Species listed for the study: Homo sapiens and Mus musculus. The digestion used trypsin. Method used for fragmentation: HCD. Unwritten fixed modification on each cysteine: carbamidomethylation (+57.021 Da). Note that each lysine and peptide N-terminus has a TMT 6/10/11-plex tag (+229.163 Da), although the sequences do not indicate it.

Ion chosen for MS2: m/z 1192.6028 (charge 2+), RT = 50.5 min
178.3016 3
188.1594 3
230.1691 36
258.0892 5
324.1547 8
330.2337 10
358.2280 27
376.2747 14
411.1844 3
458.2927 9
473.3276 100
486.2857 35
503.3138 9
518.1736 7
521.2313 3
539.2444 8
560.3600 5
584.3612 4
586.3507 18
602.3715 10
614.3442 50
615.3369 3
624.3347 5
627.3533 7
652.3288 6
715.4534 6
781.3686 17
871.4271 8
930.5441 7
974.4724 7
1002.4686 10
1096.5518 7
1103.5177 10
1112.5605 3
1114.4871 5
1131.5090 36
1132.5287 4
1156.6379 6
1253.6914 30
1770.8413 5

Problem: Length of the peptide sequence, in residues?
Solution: The peptide is 16 residues long.

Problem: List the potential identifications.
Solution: QQQPCMEPPESQLEPK
Match probability: 99%

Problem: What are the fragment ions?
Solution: tag ion = 230.1691 | internal PC = 258.0892 | internal EPP = 324.1547 | a1 = 330.2337 | b1 = 358.2280 | y1 = 376.2747 | internal PPES = 411.1844 | a2 = 458.2927 | y2 = 473.3276 | b2 = 486.2857 | internal PCME = 518.1736 | internal PPESQ = 539.2444 | y3-H2O = 584.3612 | a3 = 586.3507 | y3 = 602.3715 | b3 = 614.3442 | y9 2+ = 627.3533 | internal PPESQL = 652.3288 | y4 = 715.4534 | b5 = 871.4271 | y6 = 930.5441 | a6 = 974.4724 | b6 = 1002.4686 | a7 = 1103.5177 | b7-NH3 = 1114.4871 | b7 = 1131.5090 | y8 = 1156.6379 | y9 = 1253.6914 | y13 = 1770.8413